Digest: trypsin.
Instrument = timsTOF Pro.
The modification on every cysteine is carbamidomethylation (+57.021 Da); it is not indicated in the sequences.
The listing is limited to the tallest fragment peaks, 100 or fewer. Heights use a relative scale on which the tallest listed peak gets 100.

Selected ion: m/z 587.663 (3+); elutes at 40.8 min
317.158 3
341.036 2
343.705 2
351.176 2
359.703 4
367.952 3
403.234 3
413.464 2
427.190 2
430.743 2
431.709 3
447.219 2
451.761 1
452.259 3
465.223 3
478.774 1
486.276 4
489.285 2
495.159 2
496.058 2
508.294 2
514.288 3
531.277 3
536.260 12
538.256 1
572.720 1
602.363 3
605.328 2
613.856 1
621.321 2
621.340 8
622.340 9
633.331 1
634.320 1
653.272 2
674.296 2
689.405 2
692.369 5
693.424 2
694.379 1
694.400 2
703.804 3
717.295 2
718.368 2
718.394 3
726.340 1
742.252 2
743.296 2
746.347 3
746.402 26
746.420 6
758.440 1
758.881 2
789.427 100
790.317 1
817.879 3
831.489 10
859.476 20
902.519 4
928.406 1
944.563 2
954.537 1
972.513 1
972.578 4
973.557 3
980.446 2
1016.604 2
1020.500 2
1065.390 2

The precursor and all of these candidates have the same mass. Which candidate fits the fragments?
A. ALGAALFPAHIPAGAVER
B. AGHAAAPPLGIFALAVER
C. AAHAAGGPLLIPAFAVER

C; AAHAAGGPLLIPAFAVER. The matched b and y ions number 1 for A, 2 for B and 13 for C.

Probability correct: 99%
Assigned peaks: 403.234 -> y3 +VER, 621.340 -> y5 +FA, 692.369 -> y6 +A, 789.427 -> y7 +P, 902.519 -> y8 +I, 451.761 -> y8 2+, 508.294 -> y9 2+ +L, 351.176 -> b4, 536.260 -> b7 +AGG, 317.158 -> b8 2+ +P, 746.402 -> b9 +L, 859.476 -> b10 +L, 972.578 -> b11 +I, 954.537 -> b11-H2O, 831.489 -> a10, 486.276 -> int(PAFAV)